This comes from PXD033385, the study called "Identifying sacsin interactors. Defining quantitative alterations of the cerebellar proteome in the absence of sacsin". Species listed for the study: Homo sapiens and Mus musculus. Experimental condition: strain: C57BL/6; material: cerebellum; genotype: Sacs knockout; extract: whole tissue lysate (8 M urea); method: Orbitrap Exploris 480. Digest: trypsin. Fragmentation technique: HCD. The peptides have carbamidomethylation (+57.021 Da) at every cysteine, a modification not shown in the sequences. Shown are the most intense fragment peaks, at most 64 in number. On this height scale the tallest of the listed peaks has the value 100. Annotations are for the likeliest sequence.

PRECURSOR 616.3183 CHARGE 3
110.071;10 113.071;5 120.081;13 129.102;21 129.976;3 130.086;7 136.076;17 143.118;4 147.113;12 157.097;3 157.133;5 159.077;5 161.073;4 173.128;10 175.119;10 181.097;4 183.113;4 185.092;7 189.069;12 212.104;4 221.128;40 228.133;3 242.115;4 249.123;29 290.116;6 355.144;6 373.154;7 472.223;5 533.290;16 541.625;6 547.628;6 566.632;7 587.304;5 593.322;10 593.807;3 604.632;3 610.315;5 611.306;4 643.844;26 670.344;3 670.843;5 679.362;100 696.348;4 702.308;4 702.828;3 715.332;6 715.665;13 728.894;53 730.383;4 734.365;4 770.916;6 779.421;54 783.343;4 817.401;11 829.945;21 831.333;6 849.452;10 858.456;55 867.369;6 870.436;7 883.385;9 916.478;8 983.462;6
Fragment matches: [(679.36, "y(12)++"), (858.46, "y(16)++"), (779.42, "y(14)++"), (728.89, "y(13)++"), (643.84, "y(11)++"), (829.95, "y(15)++"), (189.07, "b(2)+"), (175.12, "y(1)+"), (849.45, "y(16)-H2O++"), (593.32, "y(10)++"), (870.44, "y(7)-NH3+"), (373.15, "b(4)-H2O+"), (290.12, "b(3)+"), (472.22, "b(5)-H2O+"), (610.32, "parent-H2O+++"), (159.08, "internal-GT"), (181.10, "y(3)++"), (161.07, "a(2)+")]
Best hit: MGTTVATNALLERQGER (99%)
Mods: none
Explained intensity: 52%
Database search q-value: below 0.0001
From protein: 5-oxoprolinase (Oplah, Q8K010)
Precursor neutral mass: 1845.933 Da